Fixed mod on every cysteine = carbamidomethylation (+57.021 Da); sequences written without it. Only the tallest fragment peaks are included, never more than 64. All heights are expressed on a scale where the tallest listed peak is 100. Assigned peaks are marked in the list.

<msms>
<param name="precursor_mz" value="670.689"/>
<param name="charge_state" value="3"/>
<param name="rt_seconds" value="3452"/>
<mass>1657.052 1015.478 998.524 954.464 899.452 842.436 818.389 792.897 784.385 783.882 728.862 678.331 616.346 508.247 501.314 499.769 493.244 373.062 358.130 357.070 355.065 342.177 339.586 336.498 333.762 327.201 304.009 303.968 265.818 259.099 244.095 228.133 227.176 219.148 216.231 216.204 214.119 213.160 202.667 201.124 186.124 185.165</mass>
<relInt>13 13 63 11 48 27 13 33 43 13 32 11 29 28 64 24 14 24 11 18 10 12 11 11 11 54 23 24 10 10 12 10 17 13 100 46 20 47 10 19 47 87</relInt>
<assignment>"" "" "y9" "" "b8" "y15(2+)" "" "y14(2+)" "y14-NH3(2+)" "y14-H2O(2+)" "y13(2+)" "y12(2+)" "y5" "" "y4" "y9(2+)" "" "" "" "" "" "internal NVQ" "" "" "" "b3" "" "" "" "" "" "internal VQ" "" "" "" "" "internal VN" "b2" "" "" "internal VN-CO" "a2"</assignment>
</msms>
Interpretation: LVNVQTEDLPEGVDPTRK
Estimated confidence: 99%
Close rivals: n/a
Formula: C86H144N24O31 | Calculated monoisotopic mass: 2009.0429 Da | Explained intensity: 58% | Cleavages seen: 9 of 17 | Measured neutral mass: 2009.045 Da | Order not fixed by the main ion series: L1-V2, E7-D8, P10-V13, P15-K18

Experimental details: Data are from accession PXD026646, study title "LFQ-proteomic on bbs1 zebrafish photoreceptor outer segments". Organism of origin: Danio rerio. Conditions of this sample: material: photoreceptor outer segments (retina); genotype: bbs1 knockout; time: adult, 5 months; extract: sucrose gradient enriched outer segments. Proteins were subjected to digestion with trypsin. Tandem mass spectra were obtained on Q Exactive HF by means of HCD fragmentation.